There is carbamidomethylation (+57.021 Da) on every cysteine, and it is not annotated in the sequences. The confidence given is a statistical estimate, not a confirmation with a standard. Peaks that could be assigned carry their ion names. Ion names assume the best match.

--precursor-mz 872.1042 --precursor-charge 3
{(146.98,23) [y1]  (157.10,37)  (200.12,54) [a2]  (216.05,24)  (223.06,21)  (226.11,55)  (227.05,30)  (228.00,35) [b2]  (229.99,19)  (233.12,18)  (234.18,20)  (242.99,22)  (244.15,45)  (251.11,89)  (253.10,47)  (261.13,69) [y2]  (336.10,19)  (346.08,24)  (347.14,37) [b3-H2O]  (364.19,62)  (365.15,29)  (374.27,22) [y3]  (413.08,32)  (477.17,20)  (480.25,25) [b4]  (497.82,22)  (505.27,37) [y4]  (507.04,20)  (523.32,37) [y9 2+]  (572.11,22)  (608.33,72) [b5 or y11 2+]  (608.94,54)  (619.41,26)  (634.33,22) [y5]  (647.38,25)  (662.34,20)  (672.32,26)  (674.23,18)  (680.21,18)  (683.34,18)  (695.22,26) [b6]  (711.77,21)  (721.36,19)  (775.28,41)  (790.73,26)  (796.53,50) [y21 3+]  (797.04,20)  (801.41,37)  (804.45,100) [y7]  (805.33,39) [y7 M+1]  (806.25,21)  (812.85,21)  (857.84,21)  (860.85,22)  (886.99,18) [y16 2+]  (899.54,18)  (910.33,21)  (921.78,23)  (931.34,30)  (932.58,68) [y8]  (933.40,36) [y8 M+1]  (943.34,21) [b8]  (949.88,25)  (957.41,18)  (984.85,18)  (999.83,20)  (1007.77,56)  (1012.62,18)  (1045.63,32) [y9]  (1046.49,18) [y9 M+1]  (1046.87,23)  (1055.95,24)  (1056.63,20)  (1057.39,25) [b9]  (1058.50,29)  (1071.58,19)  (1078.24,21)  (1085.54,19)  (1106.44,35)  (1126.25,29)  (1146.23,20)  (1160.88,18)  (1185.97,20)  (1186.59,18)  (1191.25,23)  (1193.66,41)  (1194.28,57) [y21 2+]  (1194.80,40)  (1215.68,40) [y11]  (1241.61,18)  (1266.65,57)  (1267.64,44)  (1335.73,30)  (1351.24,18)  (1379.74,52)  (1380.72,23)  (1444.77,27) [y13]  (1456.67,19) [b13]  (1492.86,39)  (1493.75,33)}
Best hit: NIHDQSM(ox)TNINDGLLKGIEMLNK [0.99]
PTMs: oxidation on M7 | Chemical formula: C109H184N32O38S2 | Share of listed intensity explained: 33% | Protein: Inter-alpha-trypsin inhibitor heavy chain H3 (Itih3, Q61704) | Position in protein: 353-375 | Taxon: Mus musculus | Order taken from the database: N1-I2, H3-D4, Q5-S6, N11-D12, G17-I18

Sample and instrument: The sample is from Mus musculus. The proteins had been digested by trypsin. Expect fragment mass errors of up to 0.5 m/z.